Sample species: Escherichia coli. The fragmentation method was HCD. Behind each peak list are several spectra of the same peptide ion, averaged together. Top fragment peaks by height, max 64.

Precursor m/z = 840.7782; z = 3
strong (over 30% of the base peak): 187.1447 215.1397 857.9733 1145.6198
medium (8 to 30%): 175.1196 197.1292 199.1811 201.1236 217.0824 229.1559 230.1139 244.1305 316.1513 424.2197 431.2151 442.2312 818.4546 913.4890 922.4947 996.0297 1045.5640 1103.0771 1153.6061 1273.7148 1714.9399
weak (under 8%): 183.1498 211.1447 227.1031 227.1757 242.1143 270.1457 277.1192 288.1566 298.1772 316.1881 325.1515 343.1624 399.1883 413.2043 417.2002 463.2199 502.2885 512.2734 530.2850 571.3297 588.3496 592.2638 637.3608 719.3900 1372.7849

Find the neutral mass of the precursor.
Neutral mass = 3 × (m/z − 1.00728) = 2519.313 Da.

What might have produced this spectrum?
TITDVFEPGSTVKPMVVMTALQR, 99%

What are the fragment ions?
y1 at 175.1196, a2 at 187.1447, b2-H2O at 197.1292, int. TV at 201.1236, b2 at 215.1397, int. TD at 217.0824, int. EP at 227.1031, int. PGS at 242.1143, int. STV-H2O at 270.1457, int. FE at 277.1192, int. STV at 288.1566, b3-H2O at 298.1772, int. TDV at 316.1513, b3 at 316.1881, int. PGST at 343.1624, b4-H2O at 413.2043, b4 at 431.2151, int. PGSTV at 442.2312, int. TDVF at 463.2199, a5 at 502.2885, b5-H2O at 512.2734, b5 at 530.2850, y5 at 588.3496, y11++ at 637.3608, y6 at 719.3900, y7 at 818.4546, y16++ at 857.9733, y17-H2O++ at 913.4890, y17++ at 922.4947, y18++ at 996.0297, y19++ at 1045.5640, y20++ at 1103.0771, y10 at 1145.6198, y21++ at 1153.6061, y11 at 1273.7148, y12 at 1372.7849, y16 at 1714.9399

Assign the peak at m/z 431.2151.
At m/z 431.2151 the ion is b4, which denotes the first 4 residues (TITD), charge 1+.

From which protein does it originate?
Peptidoglycan D,D-transpeptidase FtsI (ftsI, P0AD68), residues 298 to 320.

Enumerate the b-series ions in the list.
b2, b3, b4 and b5.